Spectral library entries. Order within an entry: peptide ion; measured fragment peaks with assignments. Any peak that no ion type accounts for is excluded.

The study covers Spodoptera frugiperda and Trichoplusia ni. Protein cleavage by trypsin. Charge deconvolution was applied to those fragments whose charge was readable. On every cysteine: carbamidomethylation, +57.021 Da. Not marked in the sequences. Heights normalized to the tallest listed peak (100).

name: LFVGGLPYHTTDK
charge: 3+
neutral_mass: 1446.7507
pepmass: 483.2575
msms:
  120.081: 26  # immonium F
  129.103: 2  # y_1-H2O
  130.086: 2  # y_1-NH3
  136.075: 1  # immonium Y
  147.113: 3  # y_1
  157.097: 3  # int. VG
  214.119: 15  # int. VGG
  228.134: 2  # int. GGL
  233.130: 2  # int. PY-CO
  233.165: 33  # a_2
  261.125: 1  # int. PY
  261.160: 16  # b_2
  262.138: 1  # y_2
  327.204: 2  # int. VGGL
  363.186: 1  # y_3
  398.183: 3  # int. PYH
  455.192: 2  # int. HTTD
  464.237: 7  # y_4
  499.234: 2  # int. PYHT
  583.279: 4  # y_5-H2O
  601.294: 13  # y_5
  715.307: 7  # int. PYHTTD
  764.359: 7  # y_6
  843.400: 10  # y_7-H2O
  861.411: 100  # y_7
  974.502: 3  # y_8
  1031.518: 2  # y_9
  1070.533: 1  # y_10-H2O
  1088.540: 29  # y_10
  1187.610: 4  # y_11
Probability correct: 99%

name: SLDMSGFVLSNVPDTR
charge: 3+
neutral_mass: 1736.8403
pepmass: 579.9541
msms:
  120.081: 11  # immonium F
  173.129: 57  # a_2
  175.118: 8  # y_1
  201.124: 14  # b_2
  244.626: 8  # y_4++
  276.167: 100  # y_2
  316.152: 14  # b_3
  488.248: 96  # y_4
  587.321: 10  # y_5
  701.366: 13  # y_6
  788.396: 70  # y_7
  901.480: 28  # y_8
Probability correct: 99%

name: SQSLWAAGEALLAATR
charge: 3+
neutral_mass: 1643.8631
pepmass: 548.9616
msms:
  159.092: 6  # immonium W
  175.119: 6  # y_1
  187.072: 8  # int. GE
  216.098: 13  # b_2
  276.166: 6  # y_2
  285.122: 6  # b_3-H2O
  303.130: 5  # b_3
  347.204: 26  # y_3
  398.207: 5  # b_4-H2O
  418.241: 95  # y_4
  531.326: 100  # y_5
  644.412: 47  # y_6
  673.324: 7  # b_6
  715.448: 38  # y_7
  744.376: 5  # b_7
  901.510: 21  # y_9
  930.435: 7  # b_9
  972.562: 13  # y_10
  1001.476: 8  # b_10
  1043.579: 7  # y_11
Probability correct: 99%